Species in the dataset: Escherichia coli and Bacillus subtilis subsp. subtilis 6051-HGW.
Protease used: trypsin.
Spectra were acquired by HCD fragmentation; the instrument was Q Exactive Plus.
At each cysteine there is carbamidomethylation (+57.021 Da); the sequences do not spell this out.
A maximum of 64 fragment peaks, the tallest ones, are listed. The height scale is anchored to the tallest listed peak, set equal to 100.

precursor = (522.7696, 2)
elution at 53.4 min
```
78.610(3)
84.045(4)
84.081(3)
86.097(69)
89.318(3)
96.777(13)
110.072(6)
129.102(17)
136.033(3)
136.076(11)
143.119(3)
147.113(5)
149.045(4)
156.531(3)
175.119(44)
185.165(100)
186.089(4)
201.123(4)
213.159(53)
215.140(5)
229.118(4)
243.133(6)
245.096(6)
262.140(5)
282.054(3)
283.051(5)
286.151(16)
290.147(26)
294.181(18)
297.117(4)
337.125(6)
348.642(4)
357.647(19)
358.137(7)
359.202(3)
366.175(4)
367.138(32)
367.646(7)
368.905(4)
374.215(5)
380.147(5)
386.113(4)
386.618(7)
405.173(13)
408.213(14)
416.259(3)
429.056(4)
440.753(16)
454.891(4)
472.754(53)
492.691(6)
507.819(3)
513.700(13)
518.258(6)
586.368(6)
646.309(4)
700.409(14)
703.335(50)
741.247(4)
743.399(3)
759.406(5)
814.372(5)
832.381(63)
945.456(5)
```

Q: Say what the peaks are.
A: imm E-H2O 84.045 | imm L/I 86.097 | y1 175.119 | a2 185.165 | int. GQ 186.089 | int. ID-CO 201.123 | b2 213.159 | int. LE-CO 215.140 | int. ID 229.118 | int. LE 243.133 | y2 290.147 | y3 405.173 | y4 518.258 | y6 703.335 | y7-H2O 814.372 | y7 832.381 | y8 945.456

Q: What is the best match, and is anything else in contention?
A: VLEGQIDDR
Assignment confidence: 99%
Runners-up: none close

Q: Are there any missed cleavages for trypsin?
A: There are none.

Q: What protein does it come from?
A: Ribosomal RNA small subunit methyltransferase E (rsmE, P0AGL7, Escherichia coli), residues 66 to 74.